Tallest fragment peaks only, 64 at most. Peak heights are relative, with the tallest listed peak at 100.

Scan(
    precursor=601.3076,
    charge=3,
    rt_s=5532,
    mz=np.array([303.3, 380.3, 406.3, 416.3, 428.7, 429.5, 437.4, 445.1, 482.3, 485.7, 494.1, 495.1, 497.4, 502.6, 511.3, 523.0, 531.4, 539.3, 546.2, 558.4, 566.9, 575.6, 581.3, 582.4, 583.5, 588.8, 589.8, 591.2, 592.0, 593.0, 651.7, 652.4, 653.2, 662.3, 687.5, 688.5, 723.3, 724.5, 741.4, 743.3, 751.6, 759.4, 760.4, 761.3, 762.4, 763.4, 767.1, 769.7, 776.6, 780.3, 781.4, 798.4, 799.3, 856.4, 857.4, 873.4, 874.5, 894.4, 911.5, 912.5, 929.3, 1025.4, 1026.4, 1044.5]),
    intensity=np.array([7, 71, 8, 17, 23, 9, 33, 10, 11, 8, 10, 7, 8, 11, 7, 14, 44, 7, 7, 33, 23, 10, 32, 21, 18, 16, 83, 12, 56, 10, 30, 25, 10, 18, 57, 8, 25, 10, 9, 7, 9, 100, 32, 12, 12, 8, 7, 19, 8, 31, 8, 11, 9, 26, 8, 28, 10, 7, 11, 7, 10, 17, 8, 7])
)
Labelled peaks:
mz,ion
303.3,y2 +KR
416.3,y3 +L
662.3,y5 +MD
759.4,y6 +P
380.3,y6²⁺
873.4,y7 +N
437.4,y7²⁺
502.6,y8²⁺ +M
566.9,y10²⁺ +AG
651.7,y12²⁺ +VA
687.5,y13²⁺ +A
751.6,y14²⁺ +K
539.3,y15³⁺ +N
798.4,b9
856.4,y7-NH3
1044.5,y9-NH3
482.3,b5-H2O
581.3,b6-H2O
723.3,b8-H2O
1025.4,b11-H2O
531.4,y4 or y9²⁺
724.5,b8-H2O isotope
760.4,y6 isotope
857.4,y7-NH3 isotope
874.5,y7 isotope
Possible sequences:
  EGNKAVAAGMNPMDLKR (99%)
Modifications: none
Formula: C74H128N24O24S2
Error: +1.9 ppm
Matched intensity: 52%
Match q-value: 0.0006
Observed mass: 1800.901 Da
Order taken from the database: E1-G2, V6-A7, A8-G9, M13-D14, K16-R17

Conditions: The peptides come from proteins digested with trypsin. The mass spectrometer used was LTQ Orbitrap, with CID as the fragmentation method. Fragment m/z values are accurate only to about 0.5.